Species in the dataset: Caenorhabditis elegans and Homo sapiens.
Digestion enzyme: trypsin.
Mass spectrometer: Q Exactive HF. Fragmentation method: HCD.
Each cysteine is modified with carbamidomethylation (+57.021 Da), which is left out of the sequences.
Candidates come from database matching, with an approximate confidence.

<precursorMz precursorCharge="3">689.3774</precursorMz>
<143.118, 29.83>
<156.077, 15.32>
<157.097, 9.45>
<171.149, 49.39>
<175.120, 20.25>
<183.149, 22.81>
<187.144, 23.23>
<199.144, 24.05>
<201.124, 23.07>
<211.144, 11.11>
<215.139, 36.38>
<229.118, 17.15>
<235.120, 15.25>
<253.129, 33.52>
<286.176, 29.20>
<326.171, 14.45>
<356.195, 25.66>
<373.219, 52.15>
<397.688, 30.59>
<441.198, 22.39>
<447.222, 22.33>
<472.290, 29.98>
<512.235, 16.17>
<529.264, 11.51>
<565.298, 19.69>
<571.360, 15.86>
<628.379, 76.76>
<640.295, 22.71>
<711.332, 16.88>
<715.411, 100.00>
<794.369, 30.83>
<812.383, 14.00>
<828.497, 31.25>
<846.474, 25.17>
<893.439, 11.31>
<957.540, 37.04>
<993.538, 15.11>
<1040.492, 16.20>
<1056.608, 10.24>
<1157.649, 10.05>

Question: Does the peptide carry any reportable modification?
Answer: Nope.

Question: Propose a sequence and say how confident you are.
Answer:
- VVPLDDAQATVEISGVVPTR	0.99

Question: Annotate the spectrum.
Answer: 175.120 -> y1 +R; 373.219 -> y3 +PT; 472.290 -> y4 +V; 571.360 -> y5 +V; 628.379 -> y6 +G; 715.411 -> y7 +S; 828.497 -> y8 +I; 957.540 -> y9 +E; 1056.608 -> y10 +V; 1157.649 -> y11 +T; 199.144 -> b2 +VV; 356.195 -> y3-NH3; 171.149 -> a2; 157.097 -> internal-GV; 183.149 -> internal-PL-CO; 201.124 -> internal-TV; 211.144 -> internal-PL; 229.118 -> internal-LD; 326.171 -> internal-PLD; 441.198 -> internal-PLDD; 512.235 -> internal-PLDDA; 640.295 -> internal-PLDDAQ